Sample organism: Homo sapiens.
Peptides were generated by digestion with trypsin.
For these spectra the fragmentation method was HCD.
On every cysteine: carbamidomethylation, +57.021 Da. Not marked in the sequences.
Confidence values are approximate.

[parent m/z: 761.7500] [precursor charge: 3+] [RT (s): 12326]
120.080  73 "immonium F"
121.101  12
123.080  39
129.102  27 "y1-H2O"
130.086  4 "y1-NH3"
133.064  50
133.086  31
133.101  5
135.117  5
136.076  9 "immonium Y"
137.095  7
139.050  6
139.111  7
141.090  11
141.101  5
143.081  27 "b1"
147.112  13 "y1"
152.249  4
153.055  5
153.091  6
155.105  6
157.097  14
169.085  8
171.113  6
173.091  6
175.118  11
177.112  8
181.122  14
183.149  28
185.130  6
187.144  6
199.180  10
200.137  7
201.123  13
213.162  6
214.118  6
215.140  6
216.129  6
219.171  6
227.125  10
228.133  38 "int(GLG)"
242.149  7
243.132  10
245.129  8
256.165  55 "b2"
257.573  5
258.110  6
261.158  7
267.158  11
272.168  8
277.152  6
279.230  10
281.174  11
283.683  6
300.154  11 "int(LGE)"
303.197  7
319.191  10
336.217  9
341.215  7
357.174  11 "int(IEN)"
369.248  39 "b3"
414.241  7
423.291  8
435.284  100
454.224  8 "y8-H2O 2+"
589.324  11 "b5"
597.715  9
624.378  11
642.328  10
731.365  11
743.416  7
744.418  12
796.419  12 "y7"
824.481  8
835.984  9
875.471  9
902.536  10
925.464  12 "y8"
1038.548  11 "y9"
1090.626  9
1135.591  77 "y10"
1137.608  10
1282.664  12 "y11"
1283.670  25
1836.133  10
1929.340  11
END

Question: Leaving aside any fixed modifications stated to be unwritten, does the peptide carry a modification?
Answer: Reportable modification: yes; carbamylation on the N-terminus.

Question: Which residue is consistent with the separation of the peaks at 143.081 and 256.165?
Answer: With a residue mass of 113.084, leucine or isoleucine (L/I) matches the gap of 113.084.

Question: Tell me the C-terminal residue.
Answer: Lysine, symbol K.

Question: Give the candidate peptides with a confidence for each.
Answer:
- [Carbamyl]-VLLYGLGEIFPIENIYSATK, 90%

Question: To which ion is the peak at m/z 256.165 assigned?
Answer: The ion observed at m/z 256.165 is b2. It represents the first 2 residues (VL), charge 1+.